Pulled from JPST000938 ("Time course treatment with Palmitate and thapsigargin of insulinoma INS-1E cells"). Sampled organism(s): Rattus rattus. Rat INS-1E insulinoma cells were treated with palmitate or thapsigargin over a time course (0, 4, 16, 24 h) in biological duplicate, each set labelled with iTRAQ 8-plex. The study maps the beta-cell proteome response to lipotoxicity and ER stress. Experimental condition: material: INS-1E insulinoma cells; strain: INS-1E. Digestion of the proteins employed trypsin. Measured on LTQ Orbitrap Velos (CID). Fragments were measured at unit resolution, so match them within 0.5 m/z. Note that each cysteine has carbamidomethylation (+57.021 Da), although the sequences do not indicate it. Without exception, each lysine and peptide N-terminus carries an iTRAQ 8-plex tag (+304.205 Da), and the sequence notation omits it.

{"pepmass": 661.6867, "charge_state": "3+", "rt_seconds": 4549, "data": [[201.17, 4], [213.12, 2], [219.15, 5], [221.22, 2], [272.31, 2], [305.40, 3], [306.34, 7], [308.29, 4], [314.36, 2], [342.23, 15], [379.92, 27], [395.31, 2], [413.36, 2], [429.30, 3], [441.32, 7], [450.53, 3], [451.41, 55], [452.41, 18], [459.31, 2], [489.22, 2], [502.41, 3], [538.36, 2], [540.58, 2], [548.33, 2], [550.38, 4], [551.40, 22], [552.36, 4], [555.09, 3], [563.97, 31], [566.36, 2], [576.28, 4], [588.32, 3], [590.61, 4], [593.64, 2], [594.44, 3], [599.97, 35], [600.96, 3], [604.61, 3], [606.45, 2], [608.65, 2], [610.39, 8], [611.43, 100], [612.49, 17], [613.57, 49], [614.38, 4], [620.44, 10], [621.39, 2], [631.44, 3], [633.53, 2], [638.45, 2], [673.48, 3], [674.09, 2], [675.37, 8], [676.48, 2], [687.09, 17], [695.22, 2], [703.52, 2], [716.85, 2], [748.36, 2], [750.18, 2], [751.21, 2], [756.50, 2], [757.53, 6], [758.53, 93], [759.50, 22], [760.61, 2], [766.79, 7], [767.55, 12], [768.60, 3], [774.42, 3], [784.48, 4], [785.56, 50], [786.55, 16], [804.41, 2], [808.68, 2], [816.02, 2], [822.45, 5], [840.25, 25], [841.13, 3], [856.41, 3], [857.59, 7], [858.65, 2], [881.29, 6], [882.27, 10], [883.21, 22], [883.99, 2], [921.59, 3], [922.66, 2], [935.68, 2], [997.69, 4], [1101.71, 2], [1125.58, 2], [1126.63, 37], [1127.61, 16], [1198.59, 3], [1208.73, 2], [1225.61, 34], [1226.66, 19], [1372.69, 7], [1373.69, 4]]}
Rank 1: FVSFPDEVFCK (near certain, 99%)
Mods: only the fixed ones
Precursor error: -2.5 ppm
Bond coverage: 8 of 10
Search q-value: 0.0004
Residues whose order the peaks leave open: F1-S3
Peak identities: 611.43: y2, 758.53: y3, 451.41: y1, 785.56: b4, 613.57: b8++, 1126.63: b7, 599.97: y7++, 1225.61: b8, 563.97: b7++, 379.92: y3++, 551.40: b2 or y6++, 759.50: y3 isotope, 1226.66: b8 isotope, 687.09: b9++, 612.49: y2 isotope, 786.55: b4 isotope, 1127.61: b7 isotope, 767.55: b4-H2O, 620.44: b3-H2O, 610.39: a3, 857.59: y4, 1372.69: b9, 306.34: y2++, 997.69: b6, 1373.69: b9 isotope, 429.30: y4++, 768.60: b4-H2O isotope, 1198.59: y7, 673.48: y8++, 594.44: y2-NH3, 621.39: b3-H2O isotope, 858.65: y4 isotope, 638.45: b3, 1101.71: y6